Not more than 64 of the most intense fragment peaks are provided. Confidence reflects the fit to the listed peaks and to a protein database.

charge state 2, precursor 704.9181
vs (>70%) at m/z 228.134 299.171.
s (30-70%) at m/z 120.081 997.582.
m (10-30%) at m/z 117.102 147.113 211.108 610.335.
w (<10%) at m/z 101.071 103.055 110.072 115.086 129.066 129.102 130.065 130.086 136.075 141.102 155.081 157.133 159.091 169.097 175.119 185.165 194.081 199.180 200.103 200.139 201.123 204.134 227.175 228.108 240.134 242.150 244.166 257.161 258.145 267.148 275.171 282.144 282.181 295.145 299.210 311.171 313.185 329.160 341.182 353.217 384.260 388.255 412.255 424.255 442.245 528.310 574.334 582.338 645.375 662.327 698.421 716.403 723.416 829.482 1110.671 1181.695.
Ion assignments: Imm-Q 101.071 | y1-H2O 129.102 | y1-NH3 130.086 | int. PA-CO 141.102 | y1 147.113 | Imm-W 159.091 | int. PA 169.097 | int. QA 200.103 | a2 200.139 | b2-NH3 211.108 | b2 228.134 | int. IQ 242.150 | y2-H2O 257.161 | y2-NH3 258.145 | y2 275.171 | b3-NH3 282.144 | int. ALP 282.181 | b3 299.171 | int. QAL 313.185 | int. AAW 329.160 | int. ALPA 353.217 | a4 384.260 | y3 388.255 | b4 412.255 | int. PAIAA 424.255 | int. IAAW 442.245 | y4 574.334 | int. PAIAAW 610.335 | y5 645.375 | y6 716.403 | y9 997.582 | y10 1110.671 | y11 1181.695
Ranked matches:
1) VQALPAIAAWIQK 99%
Mods: none
Theoretical neutral mass: 1407.8238 Da
Explained intensity: 68%
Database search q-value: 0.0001
Source protein: Hematopoietic prostaglandin D synthase (HPGDS, H0YY59)
Protein positions: 226-238
Organism: Taeniopygia guttata
Neutral mass: 1407.822 Da
Residues whose order the peaks leave open: V1-Q2, P5-I7

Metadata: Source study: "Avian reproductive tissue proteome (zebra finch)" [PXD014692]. The sample was prepared from Taeniopygia guttata. Recorded for this sample: run type: fraction series; extract: RIPA buffer protein extract, SDS-PAGE in-gel tryptic digest. The protein sample was treated with trypsin for digestion. Fragment spectra were generated by HCD and measured on Q Exactive.